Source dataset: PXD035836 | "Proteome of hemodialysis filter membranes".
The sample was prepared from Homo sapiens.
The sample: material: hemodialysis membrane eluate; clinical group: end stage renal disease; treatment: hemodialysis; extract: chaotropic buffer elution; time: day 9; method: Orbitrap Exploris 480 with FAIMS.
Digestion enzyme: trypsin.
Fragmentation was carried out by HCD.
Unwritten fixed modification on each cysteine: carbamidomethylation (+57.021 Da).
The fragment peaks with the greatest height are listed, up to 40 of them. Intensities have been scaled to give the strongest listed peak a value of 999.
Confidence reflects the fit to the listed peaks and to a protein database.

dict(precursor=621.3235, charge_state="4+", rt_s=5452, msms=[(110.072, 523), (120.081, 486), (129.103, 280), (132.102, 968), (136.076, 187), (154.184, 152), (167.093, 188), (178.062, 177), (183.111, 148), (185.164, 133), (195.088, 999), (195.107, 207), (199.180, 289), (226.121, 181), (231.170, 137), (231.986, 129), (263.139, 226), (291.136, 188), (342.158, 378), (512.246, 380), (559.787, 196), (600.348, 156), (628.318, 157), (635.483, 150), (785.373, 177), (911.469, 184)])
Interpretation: GHFLSGWHTIYLPDCRPLTVL [90%]
Modifications: only the fixed ones | Calculated mass: 2481.2627 Da | Mass error: +0.9 ppm | Bond coverage: 6 of 20 | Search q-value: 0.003 | Organism: Homo sapiens | Neutral mass: 2481.265 Da | Specificity: one end was not made by the enzyme | Order taken from the database: G1-H2, L4-W7, H8-T9, I10-T19
Annotation: {"132.102": "y1", "231.170": "y2", "195.088": "b2", "342.158": "b3", "785.373": "b7", "512.246": "b9++", "559.787": "b10-H2O++", "167.093": "a2", "110.072": "immonium H", "120.081": "immonium F", "136.076": "immonium Y"}